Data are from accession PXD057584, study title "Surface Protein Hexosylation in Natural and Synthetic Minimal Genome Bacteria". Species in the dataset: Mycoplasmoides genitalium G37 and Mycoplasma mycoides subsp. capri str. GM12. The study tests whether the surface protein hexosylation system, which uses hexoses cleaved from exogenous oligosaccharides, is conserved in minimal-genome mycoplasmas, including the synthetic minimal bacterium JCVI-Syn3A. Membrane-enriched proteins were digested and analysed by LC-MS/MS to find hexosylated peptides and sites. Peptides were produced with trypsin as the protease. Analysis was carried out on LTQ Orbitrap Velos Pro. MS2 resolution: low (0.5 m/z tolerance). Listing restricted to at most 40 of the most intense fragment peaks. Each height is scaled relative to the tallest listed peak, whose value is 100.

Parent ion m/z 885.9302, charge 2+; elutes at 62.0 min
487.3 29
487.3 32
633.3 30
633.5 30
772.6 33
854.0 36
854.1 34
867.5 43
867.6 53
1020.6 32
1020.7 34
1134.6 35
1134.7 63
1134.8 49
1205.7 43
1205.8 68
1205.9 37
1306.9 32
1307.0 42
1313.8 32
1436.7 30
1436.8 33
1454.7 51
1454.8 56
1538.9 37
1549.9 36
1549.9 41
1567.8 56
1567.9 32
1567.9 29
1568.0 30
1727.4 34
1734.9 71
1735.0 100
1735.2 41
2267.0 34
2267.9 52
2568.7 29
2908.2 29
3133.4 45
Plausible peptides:
1. VDSYTANM[Oxidation]TN[Deamidated]GIAVIGK - 95%
Chemical formula: C75H123N19O28S
Monoisotopic mass: 1769.8506 Da
Error: -2.7 ppm
Intensity explained: 28%
Bond coverage: 8 of 16
Measured neutral mass: 1769.846 Da
Annotation: 487.3 -> y5, 772.6 -> y8, 1020.7 -> y10, 1134.7 -> y11, 1205.8 -> y12, 1307.0 -> y13, 1436.8 -> b14-H2O, 1454.8 -> b14, 1549.9 -> b15-H2O, 1567.8 -> b15